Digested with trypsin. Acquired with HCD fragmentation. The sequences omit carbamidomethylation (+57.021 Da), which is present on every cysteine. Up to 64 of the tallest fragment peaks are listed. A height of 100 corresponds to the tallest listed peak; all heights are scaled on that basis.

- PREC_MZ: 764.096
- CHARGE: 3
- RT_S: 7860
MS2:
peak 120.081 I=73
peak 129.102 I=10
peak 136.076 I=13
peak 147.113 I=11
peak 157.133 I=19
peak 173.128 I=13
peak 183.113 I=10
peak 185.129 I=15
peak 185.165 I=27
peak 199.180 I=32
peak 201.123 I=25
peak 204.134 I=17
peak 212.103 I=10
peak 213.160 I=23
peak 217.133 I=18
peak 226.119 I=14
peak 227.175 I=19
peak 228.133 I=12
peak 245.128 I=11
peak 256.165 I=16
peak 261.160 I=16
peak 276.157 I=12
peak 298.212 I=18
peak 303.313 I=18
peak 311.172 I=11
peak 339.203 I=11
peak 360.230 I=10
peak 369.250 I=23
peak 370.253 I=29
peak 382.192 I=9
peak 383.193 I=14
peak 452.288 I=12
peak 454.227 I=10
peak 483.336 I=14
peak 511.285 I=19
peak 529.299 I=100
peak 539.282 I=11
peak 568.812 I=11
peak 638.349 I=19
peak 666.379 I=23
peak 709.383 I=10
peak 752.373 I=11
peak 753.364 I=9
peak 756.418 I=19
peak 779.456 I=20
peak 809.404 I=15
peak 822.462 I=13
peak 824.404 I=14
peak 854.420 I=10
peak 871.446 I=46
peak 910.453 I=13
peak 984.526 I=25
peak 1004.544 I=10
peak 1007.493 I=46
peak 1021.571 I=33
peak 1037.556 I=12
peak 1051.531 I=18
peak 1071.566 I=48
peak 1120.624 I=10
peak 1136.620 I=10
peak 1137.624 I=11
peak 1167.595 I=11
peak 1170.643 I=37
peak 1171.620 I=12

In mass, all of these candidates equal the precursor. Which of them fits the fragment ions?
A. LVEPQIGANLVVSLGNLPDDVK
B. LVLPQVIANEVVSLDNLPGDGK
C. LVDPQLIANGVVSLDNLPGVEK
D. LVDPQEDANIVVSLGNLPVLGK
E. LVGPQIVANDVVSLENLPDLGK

Choice C (LVDPQLIANGVVSLDNLPGVEK).

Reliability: 0.99
Peaks accounted for: 129.102 y1-H2O, 147.113 y1, 185.165 a2, 213.160 b2, 256.165 internal GVV, 276.157 y2, 298.212 internal LIA, 339.203 internal PQL, 383.193 internal PGVE, 452.288 internal PQLI, 454.227 internal DPQL, 511.285 y5-H2O, 529.299 y5, 666.379 b6, 756.418 y7, 779.456 b7, 854.420 y8-NH3, 871.446 y8, 984.526 y9, 1004.544 b10-NH3, 1021.571 b10, 1071.566 y10, 1120.624 b11, 1170.643 y11